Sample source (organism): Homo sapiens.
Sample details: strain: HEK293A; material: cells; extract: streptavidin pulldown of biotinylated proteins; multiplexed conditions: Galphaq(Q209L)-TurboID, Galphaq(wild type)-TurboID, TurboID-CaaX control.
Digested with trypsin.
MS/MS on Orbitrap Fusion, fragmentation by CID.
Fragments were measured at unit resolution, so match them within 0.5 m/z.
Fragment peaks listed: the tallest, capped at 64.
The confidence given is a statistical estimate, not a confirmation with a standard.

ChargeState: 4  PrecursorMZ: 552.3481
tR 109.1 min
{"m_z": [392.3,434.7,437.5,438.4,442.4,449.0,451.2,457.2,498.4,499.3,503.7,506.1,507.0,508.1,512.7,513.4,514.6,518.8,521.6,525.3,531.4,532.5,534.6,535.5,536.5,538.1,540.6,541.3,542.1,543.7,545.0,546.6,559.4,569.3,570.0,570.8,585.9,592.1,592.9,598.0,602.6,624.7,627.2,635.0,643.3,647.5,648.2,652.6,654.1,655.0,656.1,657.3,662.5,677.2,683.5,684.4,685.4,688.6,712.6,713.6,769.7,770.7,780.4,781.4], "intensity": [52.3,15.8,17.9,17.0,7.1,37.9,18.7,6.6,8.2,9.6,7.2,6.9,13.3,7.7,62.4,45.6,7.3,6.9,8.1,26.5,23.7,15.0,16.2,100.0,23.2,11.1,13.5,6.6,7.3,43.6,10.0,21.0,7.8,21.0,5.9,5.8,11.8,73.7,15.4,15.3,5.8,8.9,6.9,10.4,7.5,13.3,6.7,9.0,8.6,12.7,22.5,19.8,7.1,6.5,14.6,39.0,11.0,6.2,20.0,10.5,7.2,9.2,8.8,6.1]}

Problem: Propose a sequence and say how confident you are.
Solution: [TMTpro]-LLHDLQIGEK[TMTpro]K[TMTpro] - very strong

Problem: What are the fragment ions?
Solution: 451.2 y1+ | 535.5 y4++ | 592.1 y5++ | 656.1 y6++ | 712.6 y7++ | 531.4 b2+ | 392.3 b4++ | 449.0 b5++ | 512.7 b6++ | 569.3 b7++ | 598.0 b8++ | 662.5 b9++